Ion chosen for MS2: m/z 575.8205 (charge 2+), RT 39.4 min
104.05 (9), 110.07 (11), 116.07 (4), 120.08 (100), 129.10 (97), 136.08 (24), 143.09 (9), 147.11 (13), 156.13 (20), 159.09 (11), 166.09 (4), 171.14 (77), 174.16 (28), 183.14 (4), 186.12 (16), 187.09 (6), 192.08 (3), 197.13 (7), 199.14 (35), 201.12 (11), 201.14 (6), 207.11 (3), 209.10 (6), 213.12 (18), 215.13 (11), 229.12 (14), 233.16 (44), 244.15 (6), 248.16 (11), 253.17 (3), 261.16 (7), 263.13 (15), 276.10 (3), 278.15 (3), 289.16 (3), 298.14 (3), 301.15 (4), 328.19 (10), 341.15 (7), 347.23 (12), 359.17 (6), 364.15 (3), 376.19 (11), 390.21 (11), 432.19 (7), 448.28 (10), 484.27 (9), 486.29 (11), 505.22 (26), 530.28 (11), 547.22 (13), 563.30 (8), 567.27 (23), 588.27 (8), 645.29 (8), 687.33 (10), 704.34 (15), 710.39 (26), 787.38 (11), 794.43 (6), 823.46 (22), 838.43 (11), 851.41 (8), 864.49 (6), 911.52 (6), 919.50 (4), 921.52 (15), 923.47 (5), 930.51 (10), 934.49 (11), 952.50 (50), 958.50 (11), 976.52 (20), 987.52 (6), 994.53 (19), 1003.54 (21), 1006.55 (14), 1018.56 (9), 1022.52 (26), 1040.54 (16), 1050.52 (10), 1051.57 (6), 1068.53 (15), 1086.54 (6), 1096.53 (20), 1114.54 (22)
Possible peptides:
1) VVEIFDTVTK, probability 99%
Modifications: none | Elemental formula: C53H87N11O17 | Calculated mass: 1149.6281 Da | Error: -1.5 ppm | Explained intensity: 20% | Bonds covered: 8 of 9 | Neutral mass: 1149.626 Da
Interpreted peaks:
147.11 y1
248.16 y2
347.23 y3
448.28 y4
563.30 y5
823.46 y7
952.50 y8
1051.57 y9
328.19 b3
934.49 y8-H2O
120.08 imm. F

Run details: Protease: trypsin.